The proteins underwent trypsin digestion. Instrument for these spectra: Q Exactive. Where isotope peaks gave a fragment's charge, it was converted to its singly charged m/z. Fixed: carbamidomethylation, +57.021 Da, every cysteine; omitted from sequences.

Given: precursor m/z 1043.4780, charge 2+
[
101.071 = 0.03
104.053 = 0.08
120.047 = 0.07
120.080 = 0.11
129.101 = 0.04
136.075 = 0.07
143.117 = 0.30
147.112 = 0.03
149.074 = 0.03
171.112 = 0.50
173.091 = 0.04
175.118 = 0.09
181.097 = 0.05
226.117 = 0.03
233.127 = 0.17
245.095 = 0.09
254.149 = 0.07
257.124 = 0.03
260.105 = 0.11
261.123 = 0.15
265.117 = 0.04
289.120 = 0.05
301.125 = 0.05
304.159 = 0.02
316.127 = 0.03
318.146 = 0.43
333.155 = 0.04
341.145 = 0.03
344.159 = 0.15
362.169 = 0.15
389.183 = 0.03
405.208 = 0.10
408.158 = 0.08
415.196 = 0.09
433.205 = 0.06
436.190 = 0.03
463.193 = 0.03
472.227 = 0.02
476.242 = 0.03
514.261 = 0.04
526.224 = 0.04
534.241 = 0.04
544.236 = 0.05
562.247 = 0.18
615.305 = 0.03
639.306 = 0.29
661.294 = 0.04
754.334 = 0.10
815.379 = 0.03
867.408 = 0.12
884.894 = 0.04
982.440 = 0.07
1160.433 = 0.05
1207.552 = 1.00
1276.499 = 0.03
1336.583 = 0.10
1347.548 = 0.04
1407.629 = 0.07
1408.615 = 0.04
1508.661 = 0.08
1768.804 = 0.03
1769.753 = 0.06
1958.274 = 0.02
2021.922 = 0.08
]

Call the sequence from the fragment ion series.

The precursor sits at m/z 1043.4780 with charge 2+, so the neutral mass is 2084.941 Da.

y fragments, read from the C-terminus, starting with one water and one proton (19.018):
y1 175.118: +156.100 = R
y2 304.159: +129.041 = E
y3 405.208: +101.049 = T
y4 476.242: +71.034 = A
y5 639.306: +163.064 = Y
y6 754.334: +115.028 = D
y7 867.408: +113.074 = L/I
y8 982.440: +115.032 = D
y10 1207.552: +225.112 = a gap consistent with P + Q
y11 1336.583: +129.031 = E
y12 1407.629: +71.046 = A
y13 1508.661: +101.032 = T
Taking the last y ion from MH+ leaves 577.29 = a gap of unknown composition

b ladder, starting at 1.007 for a proton, read from the N-terminus:
b2 171.112: +170.105 = a gap consistent with A + V, or G + L/I
b3 318.146: +147.034 = M(+15.99)
b4 415.196: +97.050 = P

Between the cleavages of b 415.196 and y 1508.661, by the precursor mass: 163.10 = Y

Partial sequence: [170.105]M[Oxidation]PYTAE[225.112]DLDYATER. Any L could be I.

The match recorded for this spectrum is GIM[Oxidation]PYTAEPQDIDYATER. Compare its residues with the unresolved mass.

170.105: GI, 170.106 by calculation
225.112: PQ, 225.111 by calculation
Total: 2084.936 Da calculated, 2084.941 Da from the precursor.

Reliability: 99%
Labelled peaks: 101.071 immonium Q, 104.053 immonium M, 136.075 immonium Y, 143.117 a2, 171.112 b2, 173.091 internal TA, 175.118 y1, 226.117 internal PQ, 245.095 internal M[Oxidation]P, 254.149 b3-CH4SO, 261.123 internal IM[Oxidation], 265.117 internal YT, 304.159 y2, 318.146 b3, 341.145 internal PQD, 344.159 internal PYT-H2O, 362.169 internal PYT, 405.208 y3, 408.158 internal M[Oxidation]PY, 415.196 b4, 433.205 internal PYTA, 476.242 y4, 514.261 b5-CH4SO, 562.247 internal PYTAE, 615.305 b6-CH4SO, 639.306 y5, 661.294 b6-H2O, 754.334 y6, 867.408 y7, 884.894 y15++, 982.440 y8, 1207.552 y10, 1336.583 y11, 1407.629 y12, 1508.661 y13, 1768.804 y15